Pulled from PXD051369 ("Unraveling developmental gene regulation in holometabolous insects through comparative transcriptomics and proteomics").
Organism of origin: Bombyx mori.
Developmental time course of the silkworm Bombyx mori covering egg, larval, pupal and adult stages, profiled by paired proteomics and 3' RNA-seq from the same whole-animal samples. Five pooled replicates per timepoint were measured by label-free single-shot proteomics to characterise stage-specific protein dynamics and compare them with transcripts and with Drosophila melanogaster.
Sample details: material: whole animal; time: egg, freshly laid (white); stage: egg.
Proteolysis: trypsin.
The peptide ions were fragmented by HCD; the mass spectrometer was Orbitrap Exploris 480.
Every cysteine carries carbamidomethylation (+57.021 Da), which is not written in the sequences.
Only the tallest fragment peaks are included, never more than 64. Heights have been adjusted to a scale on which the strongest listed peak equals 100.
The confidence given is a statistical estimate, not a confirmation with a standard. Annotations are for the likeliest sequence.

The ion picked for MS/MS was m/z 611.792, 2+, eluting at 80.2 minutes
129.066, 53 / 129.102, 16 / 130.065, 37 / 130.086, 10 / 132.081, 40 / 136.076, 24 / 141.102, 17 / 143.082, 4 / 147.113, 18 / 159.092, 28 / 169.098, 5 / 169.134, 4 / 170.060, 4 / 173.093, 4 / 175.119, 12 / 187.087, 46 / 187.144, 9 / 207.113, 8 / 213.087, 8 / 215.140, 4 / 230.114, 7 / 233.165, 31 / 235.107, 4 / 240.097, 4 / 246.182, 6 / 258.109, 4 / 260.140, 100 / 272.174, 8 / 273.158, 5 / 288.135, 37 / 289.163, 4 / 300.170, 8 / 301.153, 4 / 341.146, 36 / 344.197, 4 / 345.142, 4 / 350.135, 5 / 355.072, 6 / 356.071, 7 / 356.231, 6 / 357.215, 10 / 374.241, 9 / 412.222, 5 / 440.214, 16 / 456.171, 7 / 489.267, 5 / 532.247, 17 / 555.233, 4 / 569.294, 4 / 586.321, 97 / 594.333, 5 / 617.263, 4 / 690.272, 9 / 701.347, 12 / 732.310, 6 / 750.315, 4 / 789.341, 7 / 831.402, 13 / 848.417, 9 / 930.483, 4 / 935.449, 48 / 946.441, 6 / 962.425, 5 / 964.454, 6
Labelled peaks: y1 +K at 147.11 | y2 +V at 246.18 | y3 +Q at 374.24 | y4 +D at 489.27 | y5 +P at 586.32 | y6 +D at 701.35 | y7 +F at 848.42 | y8 +S at 935.45 | b2 +TW at 288.14 | y1-H2O at 129.10 | y1-NH3 at 130.09 | y3-H2O at 356.23 | y3-NH3 at 357.22 | y5-NH3 at 569.29 | a2 at 260.14 | int. SF-CO at 207.11 | int. DP at 213.09 | int. SF at 235.11 | int. PDQ at 341.15 | int. SFD at 350.14 | int. PDQV at 440.21 | int. DPDQ at 456.17 | Imm-W at 159.09
Rank 1: TWSFDPDQVK
Chance of being right: 99%
Modifications: none; Molecular formula: C56H79N13O18; Calculated mass: 1221.5666 Da; Share of listed intensity explained: 52%; Cleavages seen: 8 of 9; Measured neutral mass: 1221.569 Da; Residues whose order the peaks leave open: T1-W2